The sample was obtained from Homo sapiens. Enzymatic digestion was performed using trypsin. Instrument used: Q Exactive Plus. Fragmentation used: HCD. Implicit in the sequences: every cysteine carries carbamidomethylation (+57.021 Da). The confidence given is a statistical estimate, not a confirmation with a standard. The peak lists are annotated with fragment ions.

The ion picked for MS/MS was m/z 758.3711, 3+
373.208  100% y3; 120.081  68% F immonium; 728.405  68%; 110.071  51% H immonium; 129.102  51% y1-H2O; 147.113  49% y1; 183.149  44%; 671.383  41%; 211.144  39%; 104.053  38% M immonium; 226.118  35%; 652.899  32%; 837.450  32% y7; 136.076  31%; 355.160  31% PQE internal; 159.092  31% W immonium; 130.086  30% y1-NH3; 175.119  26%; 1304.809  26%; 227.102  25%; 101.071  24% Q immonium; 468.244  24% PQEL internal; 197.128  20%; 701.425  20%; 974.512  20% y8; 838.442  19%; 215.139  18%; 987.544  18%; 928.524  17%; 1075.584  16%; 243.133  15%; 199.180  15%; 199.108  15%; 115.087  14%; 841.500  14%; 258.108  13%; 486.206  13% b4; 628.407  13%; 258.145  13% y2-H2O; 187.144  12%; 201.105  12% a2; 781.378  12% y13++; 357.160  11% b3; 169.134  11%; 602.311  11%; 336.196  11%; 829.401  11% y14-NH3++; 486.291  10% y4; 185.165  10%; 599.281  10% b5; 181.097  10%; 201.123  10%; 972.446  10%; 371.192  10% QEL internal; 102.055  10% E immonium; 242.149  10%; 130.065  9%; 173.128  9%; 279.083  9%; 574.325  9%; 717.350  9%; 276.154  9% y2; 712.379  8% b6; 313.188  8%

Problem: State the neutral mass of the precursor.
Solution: A neutral mass of 2272.091 Da follows from (m/z − 1.00728) × 3.

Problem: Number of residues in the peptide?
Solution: The peptide is 19 residues long.

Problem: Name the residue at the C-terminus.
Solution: Residue: lysine (K).

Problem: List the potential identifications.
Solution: MPQELIEASNWHGFFLPEK
How sure: near certain, 99%

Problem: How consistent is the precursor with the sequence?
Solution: With a calculated m/z of 758.3735, the error comes to -3.2 ppm.